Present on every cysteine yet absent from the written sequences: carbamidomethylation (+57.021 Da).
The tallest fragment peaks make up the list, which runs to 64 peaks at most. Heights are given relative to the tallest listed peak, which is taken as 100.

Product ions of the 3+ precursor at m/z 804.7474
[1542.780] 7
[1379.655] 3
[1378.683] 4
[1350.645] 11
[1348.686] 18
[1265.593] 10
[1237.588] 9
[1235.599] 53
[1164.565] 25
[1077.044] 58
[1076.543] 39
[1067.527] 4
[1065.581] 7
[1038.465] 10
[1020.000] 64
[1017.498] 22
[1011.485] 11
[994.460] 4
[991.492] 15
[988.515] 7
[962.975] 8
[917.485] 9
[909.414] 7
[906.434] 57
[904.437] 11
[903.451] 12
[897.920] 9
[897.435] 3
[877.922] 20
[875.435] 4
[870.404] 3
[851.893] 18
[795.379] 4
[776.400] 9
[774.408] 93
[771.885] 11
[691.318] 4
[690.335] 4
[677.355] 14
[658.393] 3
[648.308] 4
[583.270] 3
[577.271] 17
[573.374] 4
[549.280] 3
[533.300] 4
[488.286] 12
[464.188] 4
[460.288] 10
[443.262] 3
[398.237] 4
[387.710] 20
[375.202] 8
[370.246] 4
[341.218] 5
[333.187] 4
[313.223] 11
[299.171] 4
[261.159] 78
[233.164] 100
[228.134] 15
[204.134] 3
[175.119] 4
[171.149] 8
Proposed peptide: LFIGGIGPDGHIAFNEPGSSLASR
Conf.: confident, 99%
Source protein: Glucosamine-6-phosphate isomerase (NEZAVI_LOCUS3972, A0A9P0H4B7); Position in protein: 133-156; Species: Nezara viridula; Observed mass: 2411.220 Da; Order not shown by the fragments: L1-F2, P8-D9, G10-H11, G18-S19, S20-L21, A22-S23
Marked peaks:
[1542.780] 7 <y15>
[1379.655] 3 <n/a>
[1378.683] 4 <n/a>
[1350.645] 11 <n/a>
[1348.686] 18 <y13>
[1265.593] 10 <n/a>
[1237.588] 9 <n/a>
[1235.599] 53 <y12>
[1164.565] 25 <y11>
[1077.044] 58 <y22 2+ iso1>
[1076.543] 39 <y22 2+>
[1067.527] 4 <b22-NH3 2+>
[1065.581] 7 <n/a>
[1038.465] 10 <n/a>
[1020.000] 64 <y21 2+>
[1017.498] 22 <y10>
[1011.485] 11 <y21-NH3 2+>
[994.460] 4 <n/a>
[991.492] 15 <y20 2+>
[988.515] 7 <n/a>
[962.975] 8 <y19 2+>
[917.485] 9 <n/a>
[909.414] 7 <n/a>
[906.434] 57 <y18 2+>
[904.437] 11 <n/a>
[903.451] 12 <y9>
[897.920] 9 <y18-NH3 2+>
[897.435] 3 <y18-H2O 2+>
[877.922] 20 <y17 2+>
[875.435] 4 <n/a>
[870.404] 3 <n/a>
[851.893] 18 <n/a>
[795.379] 4 <n/a>
[776.400] 9 <n/a>
[774.408] 93 <y8>
[771.885] 11 <y15 2+>
[691.318] 4 <n/a>
[690.335] 4 <n/a>
[677.355] 14 <y7>
[658.393] 3 <b7>
[648.308] 4 <n/a>
[583.270] 3 <n/a>
[577.271] 17 <n/a>
[573.374] 4 <n/a>
[549.280] 3 <n/a>
[533.300] 4 <y5>
[488.286] 12 <b5>
[464.188] 4 <n/a>
[460.288] 10 <a5>
[443.262] 3 <n/a>
[398.237] 4 <n/a>
[387.710] 20 <y8 2+>
[375.202] 8 <internal FIGG>
[370.246] 4 <n/a>
[341.218] 5 <internal IGGI>
[333.187] 4 <y3>
[313.223] 11 <n/a>
[299.171] 4 <n/a>
[261.159] 78 <b2>
[233.164] 100 <a2>
[228.134] 15 <internal IGG>
[204.134] 3 <n/a>
[175.119] 4 <y1>
[171.149] 8 <n/a>

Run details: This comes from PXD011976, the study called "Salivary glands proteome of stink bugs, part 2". The origin of the sample is Nezara viridula. Recorded for this sample: material: salivary glands; sex and stage: mature female; extract: soluble protein extract, trypsin digest. Protease used: trypsin. Acquired on Q Exactive Plus.